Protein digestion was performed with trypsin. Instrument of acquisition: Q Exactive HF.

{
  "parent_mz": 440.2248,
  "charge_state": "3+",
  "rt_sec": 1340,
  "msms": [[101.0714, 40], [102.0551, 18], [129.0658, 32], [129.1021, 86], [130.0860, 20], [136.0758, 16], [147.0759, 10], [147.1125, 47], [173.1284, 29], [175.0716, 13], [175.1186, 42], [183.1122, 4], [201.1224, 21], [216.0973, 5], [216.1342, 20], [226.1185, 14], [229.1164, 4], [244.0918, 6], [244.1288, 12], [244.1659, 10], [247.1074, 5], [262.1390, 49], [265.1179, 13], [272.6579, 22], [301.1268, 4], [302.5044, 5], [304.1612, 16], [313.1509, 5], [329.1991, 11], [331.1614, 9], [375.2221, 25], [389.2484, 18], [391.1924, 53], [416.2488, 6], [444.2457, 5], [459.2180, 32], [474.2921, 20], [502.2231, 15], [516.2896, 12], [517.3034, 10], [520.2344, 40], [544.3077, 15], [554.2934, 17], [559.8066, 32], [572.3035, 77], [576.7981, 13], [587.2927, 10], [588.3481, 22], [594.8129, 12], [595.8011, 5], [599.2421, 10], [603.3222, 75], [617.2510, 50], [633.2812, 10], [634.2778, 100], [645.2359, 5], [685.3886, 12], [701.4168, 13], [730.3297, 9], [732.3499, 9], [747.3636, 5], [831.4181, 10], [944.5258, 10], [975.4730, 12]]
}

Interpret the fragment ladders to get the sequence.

Given a precursor m/z of 440.2248 and a charge of 3+, the neutral mass equals 1317.653 Da.

The y series goes from the C-terminus, and its starting value is water plus a proton (19.018):
y1 175.1186: +156.1008 = R
y2 304.1612: +129.0426 = E
y3 391.1924: +87.0312 = S
y4 520.2344: +129.0420 = E
y5 634.2778: +114.0434 = N
y6 747.3636: +113.0858 = L/I
y8 975.4730: +228.1094 = a gap that may be D + L/I, or E + V, or M + P (this step gives no order)
Difference between MH+ and the last y ion: 343.19 = an open gap

b series read N-terminus first; origin at a proton (1.007):
b? 129.0658: +128.0585 = a gap that may be Q, or A + G (this step gives no order)
b? 216.0973: +87.0315 = S
b? 459.2180: +243.1207 = a gap that may be D + K, or G + W, or R + S (this step gives no order)
b? 572.3035: +113.0855 = L/I
b? 685.3886: +113.0851 = L/I

Joining the ladders at b 216.0973 and y 975.4730: 128.10 = K
Joining the ladders at b 459.2180 and y 975.4730: 115.02 = D

These singly charged ions give only part of the sequence: [128.0585]SKDLLNESER. Read L as L or I.

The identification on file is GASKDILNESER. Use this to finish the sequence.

GA weighs 128.059, for the gap of 128.0585.
The peptide's calculated mass is 1317.652 Da.

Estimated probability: 99%
Assigned peaks:
mz,ion
634.2778,y5
572.3035,b6
391.1924,y3
617.2510,y5-17
175.1186,y1
520.2344,y4
101.0714,a2
129.0658,b2
459.2180,b5
201.1224,int. DI-28
216.1342,int. SK
102.0551,immonium E
554.2934,b6-18
304.1612,y2
502.2231,y4-18
544.3077,a6
244.1288,int. KD
685.3886,b7
975.4730,y8
587.2927,y10-17^2
730.3297,y6-17
331.1614,int. SKD
244.0918,int. NE
313.1509,int. SKD-18
595.8011,y10^2
747.3636,y6
216.0973,b3
444.2457,int. SKDI
229.1164,int. DI